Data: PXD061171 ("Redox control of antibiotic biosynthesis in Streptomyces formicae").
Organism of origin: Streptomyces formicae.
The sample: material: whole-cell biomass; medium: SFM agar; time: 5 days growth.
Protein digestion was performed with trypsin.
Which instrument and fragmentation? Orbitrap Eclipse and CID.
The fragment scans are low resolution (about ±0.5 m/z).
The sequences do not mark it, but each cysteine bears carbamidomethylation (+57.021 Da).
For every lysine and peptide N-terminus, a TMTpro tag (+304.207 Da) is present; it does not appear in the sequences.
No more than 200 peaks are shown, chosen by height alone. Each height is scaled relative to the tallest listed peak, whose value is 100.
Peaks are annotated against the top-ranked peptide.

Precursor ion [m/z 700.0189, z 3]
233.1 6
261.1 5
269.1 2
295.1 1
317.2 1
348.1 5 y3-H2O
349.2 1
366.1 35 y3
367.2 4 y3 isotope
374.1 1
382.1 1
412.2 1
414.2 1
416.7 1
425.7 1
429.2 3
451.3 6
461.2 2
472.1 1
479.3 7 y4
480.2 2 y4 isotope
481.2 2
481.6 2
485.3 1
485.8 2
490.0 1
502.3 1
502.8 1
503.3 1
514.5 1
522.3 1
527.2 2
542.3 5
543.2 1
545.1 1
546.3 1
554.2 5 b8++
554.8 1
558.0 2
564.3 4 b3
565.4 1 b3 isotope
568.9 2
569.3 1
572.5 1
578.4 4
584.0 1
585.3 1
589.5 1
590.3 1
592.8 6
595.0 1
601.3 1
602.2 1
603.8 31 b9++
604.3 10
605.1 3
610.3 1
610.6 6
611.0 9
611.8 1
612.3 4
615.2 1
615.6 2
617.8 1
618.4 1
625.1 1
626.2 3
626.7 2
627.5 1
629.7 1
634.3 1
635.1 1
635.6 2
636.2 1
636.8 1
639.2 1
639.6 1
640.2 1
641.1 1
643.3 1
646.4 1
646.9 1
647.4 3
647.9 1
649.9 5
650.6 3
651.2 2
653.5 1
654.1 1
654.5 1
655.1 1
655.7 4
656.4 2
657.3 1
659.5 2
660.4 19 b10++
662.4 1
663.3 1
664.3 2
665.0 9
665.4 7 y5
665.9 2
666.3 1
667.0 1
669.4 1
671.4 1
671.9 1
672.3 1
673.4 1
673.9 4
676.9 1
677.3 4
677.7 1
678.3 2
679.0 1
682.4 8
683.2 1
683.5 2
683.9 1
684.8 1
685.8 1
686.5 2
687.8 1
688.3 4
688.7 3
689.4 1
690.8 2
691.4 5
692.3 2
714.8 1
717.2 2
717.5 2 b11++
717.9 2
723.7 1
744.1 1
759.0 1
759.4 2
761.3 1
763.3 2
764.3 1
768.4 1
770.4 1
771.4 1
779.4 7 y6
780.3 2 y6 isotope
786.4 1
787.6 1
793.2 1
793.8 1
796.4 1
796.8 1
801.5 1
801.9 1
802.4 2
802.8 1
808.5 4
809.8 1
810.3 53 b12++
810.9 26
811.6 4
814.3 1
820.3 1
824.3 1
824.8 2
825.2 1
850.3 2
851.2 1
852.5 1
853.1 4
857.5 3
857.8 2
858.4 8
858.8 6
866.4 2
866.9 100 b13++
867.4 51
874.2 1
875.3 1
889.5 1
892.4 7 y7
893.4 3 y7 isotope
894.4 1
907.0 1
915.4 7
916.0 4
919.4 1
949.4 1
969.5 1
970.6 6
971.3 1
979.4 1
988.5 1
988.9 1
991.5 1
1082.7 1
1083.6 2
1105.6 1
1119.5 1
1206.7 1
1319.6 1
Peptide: DGSQASEQVLNWLPYS
Assignment confidence: 0.90
Other candidates: none found
PTMs: only the fixed ones; Monoisotopic mass: 2097.0339 Da; Error: +0.4 ppm; Cleavages seen: 7 of 15; Protein: Uncharacterized protein (KY5_6405c, A0A291QIZ3); Taxon: Streptomyces formicae; Neutral mass: 2097.035 Da; Peptide ends: one end was not made by the enzyme